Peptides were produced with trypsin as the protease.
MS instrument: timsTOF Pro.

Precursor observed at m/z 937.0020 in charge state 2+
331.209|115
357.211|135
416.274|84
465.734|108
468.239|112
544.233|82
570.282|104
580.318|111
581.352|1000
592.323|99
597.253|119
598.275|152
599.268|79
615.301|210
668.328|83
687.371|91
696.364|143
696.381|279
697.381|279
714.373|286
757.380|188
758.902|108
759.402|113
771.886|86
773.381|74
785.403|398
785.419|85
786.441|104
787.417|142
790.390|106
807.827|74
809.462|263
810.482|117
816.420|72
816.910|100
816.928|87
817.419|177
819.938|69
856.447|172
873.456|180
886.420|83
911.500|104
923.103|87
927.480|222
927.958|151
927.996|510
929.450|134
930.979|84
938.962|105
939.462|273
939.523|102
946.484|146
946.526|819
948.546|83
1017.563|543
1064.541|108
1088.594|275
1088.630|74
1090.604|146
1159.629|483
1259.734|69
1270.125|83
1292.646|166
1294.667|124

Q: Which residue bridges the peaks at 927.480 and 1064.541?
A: The spacing comes out at 137.061. That corresponds to histidine (H), residue mass 137.059.

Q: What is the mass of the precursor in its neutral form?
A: It is 1871.989 Da, since (m/z − 1.00728) × 2 gives that value.

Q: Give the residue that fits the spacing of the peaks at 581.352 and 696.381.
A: Measured gap 115.029 versus residue mass 115.027: a match to aspartate (D).

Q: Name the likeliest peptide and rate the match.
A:
1. KLDEEVAAAHLDHLGVR, almost certain

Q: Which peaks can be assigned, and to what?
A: 331.209 = y3; 581.352 = y5; 696.381 = y6; 809.462 = y7; 946.526 = y8; 1017.563 = y9; 1088.594 = y10; 1159.629 = y11; 580.318 = y11²⁺; 758.902 = y14²⁺; 816.420 = y15²⁺; 357.211 = b3; 615.301 = b5; 714.373 = b6; 785.403 = b7; 856.447 = b8; 927.480 = b9; 1064.541 = b10; 1292.646 = b12; 771.886 = b14²⁺; 468.239 = b4-H2O; 598.275 = b5-NH3; 696.364 = b6-H2O; 927.996 = precursor-H2O²⁺; 759.402 = y14²⁺ isotope; 816.928 = y15²⁺ isotope

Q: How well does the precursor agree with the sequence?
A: From the calculated m/z, 937.0000, an error of +2.2 ppm follows.